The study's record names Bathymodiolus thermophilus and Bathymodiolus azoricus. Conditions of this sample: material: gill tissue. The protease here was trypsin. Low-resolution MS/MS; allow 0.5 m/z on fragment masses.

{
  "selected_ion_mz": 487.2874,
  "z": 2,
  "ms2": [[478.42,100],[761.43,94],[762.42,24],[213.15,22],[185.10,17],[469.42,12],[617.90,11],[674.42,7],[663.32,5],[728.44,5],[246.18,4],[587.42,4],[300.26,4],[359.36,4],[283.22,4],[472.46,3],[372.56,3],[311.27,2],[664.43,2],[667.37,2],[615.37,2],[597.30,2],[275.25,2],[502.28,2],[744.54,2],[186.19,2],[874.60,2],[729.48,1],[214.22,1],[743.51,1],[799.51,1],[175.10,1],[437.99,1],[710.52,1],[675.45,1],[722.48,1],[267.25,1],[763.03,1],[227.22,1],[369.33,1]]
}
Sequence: VLSSDLLAR (confident)
Chemical formula: C42H76N12O14
Calculated monoisotopic mass: 972.5604 Da
Mass error: -0.2 ppm
Matched intensity: 82%
Cleavages seen: 6 of 8
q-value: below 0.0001
Measured neutral mass: 972.560 Da
Assigned peaks: 246.18 -> y2, 359.36 -> y3, 472.46 -> y4, 674.42 -> y6, 761.43 -> y7, 213.15 -> b2, 300.26 -> b3, 615.37 -> b6, 728.44 -> b7, 799.51 -> b8, 283.22 -> b3-17, 185.10 -> a2, 478.42 -> p-18(2+), 675.45 -> y6 isotope, 729.48 -> b7 isotope, 762.42 -> y7 isotope